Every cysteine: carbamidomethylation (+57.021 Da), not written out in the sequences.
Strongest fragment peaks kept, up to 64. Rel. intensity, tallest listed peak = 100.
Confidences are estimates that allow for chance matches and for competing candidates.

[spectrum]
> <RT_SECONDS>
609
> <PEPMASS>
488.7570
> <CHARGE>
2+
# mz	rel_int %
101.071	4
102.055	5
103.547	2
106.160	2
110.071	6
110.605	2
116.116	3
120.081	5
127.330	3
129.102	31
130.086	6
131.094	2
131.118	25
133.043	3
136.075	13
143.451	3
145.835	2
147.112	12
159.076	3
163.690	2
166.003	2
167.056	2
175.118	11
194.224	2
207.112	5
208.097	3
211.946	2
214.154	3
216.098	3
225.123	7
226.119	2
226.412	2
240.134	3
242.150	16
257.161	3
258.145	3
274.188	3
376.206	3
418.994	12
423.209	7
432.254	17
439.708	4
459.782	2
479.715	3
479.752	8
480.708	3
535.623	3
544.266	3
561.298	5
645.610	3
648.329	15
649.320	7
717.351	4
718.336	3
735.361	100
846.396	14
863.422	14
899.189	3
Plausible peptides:
1. IQSSEGTVR | very strong, 99%
Molecular formula: C39H69N13O16
Monoisotopic mass: 975.4985 Da
Mass error: +0.9 ppm
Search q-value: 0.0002
From protein: Nuclear protein localization protein 4 homolog (LOC116308910, A0A6P8JG78)
Position in protein: 8-16
Observed mass: 975.499 Da
Residues the ladder does not order: G6-T7
Fragment matches:
  175.118 y1
  274.188 y2
  432.254 y4
  561.298 y5
  648.329 y6
  735.361 y7
  863.422 y8
  242.150 b2
  257.161 y2-NH3
  544.266 y5-NH3
  717.351 y7-H2O
  718.336 y7-NH3
  846.396 y8-NH3
  423.209 y8-H2O²⁺
  225.123 b2-NH3
  214.154 a2
  479.752 precursor-H2O²⁺
  159.076 internal GT
  216.098 internal QS
  240.134 internal GTV-H2O
  258.145 internal GTV
  101.071 imm. Q
  102.055 imm. E

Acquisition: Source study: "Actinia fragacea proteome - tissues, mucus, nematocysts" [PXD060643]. Sample: Actinia fragacea. Conditions of this sample: material: nematocysts; extract: SDT buffer protein extract, trypsin digest. Enzymatic digestion was performed using trypsin. The instrument was Q Exactive HF.